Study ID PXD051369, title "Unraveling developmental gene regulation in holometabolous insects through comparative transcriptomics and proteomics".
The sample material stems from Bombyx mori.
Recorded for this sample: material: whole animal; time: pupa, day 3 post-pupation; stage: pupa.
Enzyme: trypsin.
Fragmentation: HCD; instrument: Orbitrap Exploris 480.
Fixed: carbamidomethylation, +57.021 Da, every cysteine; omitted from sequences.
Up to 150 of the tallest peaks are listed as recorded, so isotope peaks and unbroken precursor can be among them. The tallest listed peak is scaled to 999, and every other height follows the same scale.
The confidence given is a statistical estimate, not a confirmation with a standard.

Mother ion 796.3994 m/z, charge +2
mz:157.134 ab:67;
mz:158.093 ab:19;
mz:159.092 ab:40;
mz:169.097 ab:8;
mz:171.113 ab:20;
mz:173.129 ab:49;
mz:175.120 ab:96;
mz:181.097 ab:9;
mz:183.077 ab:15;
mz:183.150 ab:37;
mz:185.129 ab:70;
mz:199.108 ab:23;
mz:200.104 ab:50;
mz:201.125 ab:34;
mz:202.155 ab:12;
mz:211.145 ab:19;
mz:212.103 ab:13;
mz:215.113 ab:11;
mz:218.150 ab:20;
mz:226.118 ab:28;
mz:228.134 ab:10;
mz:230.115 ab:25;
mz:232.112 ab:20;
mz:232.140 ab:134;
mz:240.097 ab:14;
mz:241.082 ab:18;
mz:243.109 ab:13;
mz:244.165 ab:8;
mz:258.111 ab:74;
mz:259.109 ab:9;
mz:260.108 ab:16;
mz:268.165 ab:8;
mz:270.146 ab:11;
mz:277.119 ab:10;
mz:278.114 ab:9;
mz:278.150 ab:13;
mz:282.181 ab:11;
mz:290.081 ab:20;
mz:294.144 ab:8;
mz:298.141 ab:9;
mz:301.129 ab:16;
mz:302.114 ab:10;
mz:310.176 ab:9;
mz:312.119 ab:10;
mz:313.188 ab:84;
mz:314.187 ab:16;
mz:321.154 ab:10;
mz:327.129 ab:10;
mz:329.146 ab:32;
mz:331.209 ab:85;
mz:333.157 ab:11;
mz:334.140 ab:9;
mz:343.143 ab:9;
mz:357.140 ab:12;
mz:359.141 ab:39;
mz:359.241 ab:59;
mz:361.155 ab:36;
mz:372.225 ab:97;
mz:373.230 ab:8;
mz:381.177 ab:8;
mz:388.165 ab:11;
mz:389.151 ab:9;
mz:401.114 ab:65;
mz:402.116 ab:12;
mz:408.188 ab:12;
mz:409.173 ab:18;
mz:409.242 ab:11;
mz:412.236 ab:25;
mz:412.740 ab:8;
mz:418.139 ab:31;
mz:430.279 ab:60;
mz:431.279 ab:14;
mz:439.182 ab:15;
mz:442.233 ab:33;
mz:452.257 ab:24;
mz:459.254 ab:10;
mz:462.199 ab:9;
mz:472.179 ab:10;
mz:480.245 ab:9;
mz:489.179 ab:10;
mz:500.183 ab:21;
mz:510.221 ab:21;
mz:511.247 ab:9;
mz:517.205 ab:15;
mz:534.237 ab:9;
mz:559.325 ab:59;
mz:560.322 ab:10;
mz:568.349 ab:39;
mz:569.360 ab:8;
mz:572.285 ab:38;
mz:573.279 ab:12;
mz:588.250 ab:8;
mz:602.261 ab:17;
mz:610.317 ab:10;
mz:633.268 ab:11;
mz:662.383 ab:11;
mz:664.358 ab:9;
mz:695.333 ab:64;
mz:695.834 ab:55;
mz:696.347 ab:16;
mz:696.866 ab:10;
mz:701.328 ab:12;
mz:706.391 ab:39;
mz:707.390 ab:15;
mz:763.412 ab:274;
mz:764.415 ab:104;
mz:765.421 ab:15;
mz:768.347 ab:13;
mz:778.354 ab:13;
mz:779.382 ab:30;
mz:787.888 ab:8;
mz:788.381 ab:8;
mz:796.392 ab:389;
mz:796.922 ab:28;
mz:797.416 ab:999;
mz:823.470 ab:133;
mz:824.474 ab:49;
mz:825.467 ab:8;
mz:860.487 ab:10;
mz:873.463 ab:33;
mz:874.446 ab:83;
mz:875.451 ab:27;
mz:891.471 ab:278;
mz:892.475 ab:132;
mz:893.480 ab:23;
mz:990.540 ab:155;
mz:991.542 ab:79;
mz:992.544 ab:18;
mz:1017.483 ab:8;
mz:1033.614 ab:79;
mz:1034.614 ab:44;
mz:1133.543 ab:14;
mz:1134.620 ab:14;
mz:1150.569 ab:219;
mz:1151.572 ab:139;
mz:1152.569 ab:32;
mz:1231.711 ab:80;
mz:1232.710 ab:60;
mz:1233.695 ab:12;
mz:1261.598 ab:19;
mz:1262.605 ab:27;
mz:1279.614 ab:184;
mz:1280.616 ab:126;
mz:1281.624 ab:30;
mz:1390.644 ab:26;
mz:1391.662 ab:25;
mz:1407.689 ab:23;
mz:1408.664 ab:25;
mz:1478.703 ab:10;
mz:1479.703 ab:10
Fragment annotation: 175.120 [y1 +R], 232.140 [y2 +G], 331.209 [y3 +V], 430.279 [y4 +V], 559.325 [y5 +E], 706.391 [y6 +F], 763.412 [y7 +G], 891.471 [y8 +Q], 990.540 [y9 +V], 1150.569 [y10 +C], 1279.614 [y11 +E], 1478.703 [y13 +AQ], 185.129 [b2 +LA], 313.188 [b3 +Q], 442.233 [b4 +E], 602.261 [b5 +C], 701.328 [b6 +V], 1261.598 [b11], 158.093 [y1-NH3], 215.113 [y2-NH3], 314.187 [y3-NH3], 873.463 [y8-H2O], 874.446 [y8-NH3], 1133.543 [y10-NH3], 1390.644 [y12-NH3], 695.333 [y12-H2O++], 157.134 [a2], 787.888 [parent-NH3++], 200.104 [int. AQ], 228.134 [int. VQ], 230.115 [int. QE-CO], 232.112 [int. CV-CO], 240.097 [int. QE-H2O], 258.111 [int. QE], 259.109 [int. FE-H2O], 260.108 [int. CV], 277.119 [int. FE], 290.081 [int. EC], 329.146 [int. AQE], 333.157 [int. QGF], 334.140 [int. GFE], 388.165 [int. CVQ], 389.151 [int. ECV], 418.139 [int. QEC], 462.199 [int. QGFE], 489.179 [int. AQEC], 431.279 [y4 13C], 695.834 [y12-H2O++ 13C], 707.390 [y6 13C], 764.415 [y7 13C], 765.421 [y7 13C2], 875.451 [y8-NH3 13C], 892.475 [y8 13C], 893.480 [y8 13C2], 991.542 [y9 13C], 992.544 [y9 13C2], 1151.572 [y10 13C], 1152.569 [y10 13C2], 1262.605 [b11 13C], 1280.616 [y11 13C], 1281.624 [y11 13C2], 1479.703 [y13 13C]
Peptide: LAQECVQGFEVVGR - near certain
Modified residues: only the fixed ones
Calculated mass: 1590.7824 Da
Explained intensity: 51%
Backbone bonds with an ion: 13 of 13
Taxon: Bombyx mori
Order not fixed by the main ion series: none